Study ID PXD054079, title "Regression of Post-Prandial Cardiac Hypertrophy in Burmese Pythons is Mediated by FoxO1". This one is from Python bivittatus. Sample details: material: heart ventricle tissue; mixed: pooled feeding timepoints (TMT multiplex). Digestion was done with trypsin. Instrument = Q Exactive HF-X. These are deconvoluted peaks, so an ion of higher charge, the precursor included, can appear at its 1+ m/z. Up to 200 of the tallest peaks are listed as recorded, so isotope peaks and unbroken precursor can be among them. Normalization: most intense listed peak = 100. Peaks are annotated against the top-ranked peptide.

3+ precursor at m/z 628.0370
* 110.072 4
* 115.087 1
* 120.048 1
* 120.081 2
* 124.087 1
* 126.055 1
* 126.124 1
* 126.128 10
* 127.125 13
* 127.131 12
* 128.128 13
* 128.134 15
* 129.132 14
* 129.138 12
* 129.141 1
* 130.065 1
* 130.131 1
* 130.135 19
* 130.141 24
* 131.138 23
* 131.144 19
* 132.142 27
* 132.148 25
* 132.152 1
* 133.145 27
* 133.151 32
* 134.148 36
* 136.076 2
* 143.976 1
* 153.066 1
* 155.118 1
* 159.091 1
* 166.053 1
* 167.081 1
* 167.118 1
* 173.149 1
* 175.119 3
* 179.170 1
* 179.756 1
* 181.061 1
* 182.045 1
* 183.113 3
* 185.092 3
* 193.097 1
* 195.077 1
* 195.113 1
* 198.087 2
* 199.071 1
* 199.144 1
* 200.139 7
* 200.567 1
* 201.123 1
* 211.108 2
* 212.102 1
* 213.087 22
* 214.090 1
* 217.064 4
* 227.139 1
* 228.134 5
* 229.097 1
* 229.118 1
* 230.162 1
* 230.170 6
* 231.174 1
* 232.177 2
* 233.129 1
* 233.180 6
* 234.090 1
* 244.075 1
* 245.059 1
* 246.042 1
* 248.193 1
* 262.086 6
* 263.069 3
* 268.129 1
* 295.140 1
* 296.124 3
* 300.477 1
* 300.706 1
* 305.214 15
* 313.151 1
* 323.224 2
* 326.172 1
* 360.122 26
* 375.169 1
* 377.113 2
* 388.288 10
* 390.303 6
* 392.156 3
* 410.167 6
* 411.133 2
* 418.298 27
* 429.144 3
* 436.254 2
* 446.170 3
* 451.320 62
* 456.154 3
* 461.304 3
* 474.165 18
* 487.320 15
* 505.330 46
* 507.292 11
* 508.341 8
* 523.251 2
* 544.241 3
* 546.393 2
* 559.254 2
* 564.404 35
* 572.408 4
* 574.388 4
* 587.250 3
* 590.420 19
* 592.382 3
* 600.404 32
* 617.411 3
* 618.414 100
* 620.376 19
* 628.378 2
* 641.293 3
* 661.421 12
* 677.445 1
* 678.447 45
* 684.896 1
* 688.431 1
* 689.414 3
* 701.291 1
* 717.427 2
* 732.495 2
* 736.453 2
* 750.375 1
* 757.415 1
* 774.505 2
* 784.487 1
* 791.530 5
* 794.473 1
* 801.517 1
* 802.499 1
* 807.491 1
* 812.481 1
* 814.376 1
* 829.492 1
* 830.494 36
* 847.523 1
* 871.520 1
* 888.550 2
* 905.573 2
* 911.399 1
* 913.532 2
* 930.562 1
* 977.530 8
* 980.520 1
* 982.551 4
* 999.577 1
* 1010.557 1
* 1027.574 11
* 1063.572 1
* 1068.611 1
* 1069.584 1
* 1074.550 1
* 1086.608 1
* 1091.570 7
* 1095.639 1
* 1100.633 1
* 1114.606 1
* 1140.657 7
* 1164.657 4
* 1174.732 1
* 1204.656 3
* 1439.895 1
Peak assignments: b3 618.414; y1 451.320; b2 505.330; y3 678.447; b5 830.494; reporter 134.148; y2 564.404; b3-H2O 600.404; reporter 133.151; reporter 132.142; reporter 133.145; b1 418.298; int. PDM[+15.9949] 360.122; reporter 132.148; reporter 130.141; reporter 131.138; int. PD 213.087; reporter 131.144; reporter 130.135; a3 590.420; int. PDM[+15.9949]N 474.165; reporter 128.134; whole tag 305.214; b2-H2O 487.320; reporter 129.132; reporter 128.128; reporter 127.125; reporter 129.138; y3-NH3 661.421; reporter 127.131; b7-CH4SO 1027.574; reporter 126.128; b6 977.530; int. NL-CO 200.139; b8-CH4SO 1140.657; b7 1091.570; a1 390.303; int. M[+15.9949]N 262.086; y4 791.530; int. NL 228.134; b8 1204.656; int. SL-H2O 183.113; int. PDM[+15.9949]NL 587.250; int. PD-CO 185.092; int. DM[+15.9949] 263.069; y5-NH3 888.550; int. DM[+15.9949]N 377.113; b6-CH4SO 913.532; y2-H2O 546.393; y4-NH3 774.505; y5 905.573; int. M[+15.9949]NL 375.169; int. M[+15.9949]N-CO 234.090; int. PDM[+15.9949]NLN 701.291; int. LPD 326.172; int. SL 201.123; int. PD 13C 214.090; reporter 130.131; b5-H2O 812.481; reporter 132.152; b7-NH3 1074.550; a7 1063.572; reporter 126.124; a5 802.499; reporter 129.141
Putative peptide: [+304.2071]-ISLPDM[+15.9949]NLNLK[+304.2071], 99%
Modifications: a TMTpro tag on the N-terminus, oxidation on M6 and a TMTpro tag on K11
Formula: C71[13C]14H146N16[15N]4O24S
Precursor mass error: +0.1 ppm
Bond coverage: 9 of 10
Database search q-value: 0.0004
Species: Python bivittatus
Observed mass: 1881.089 Da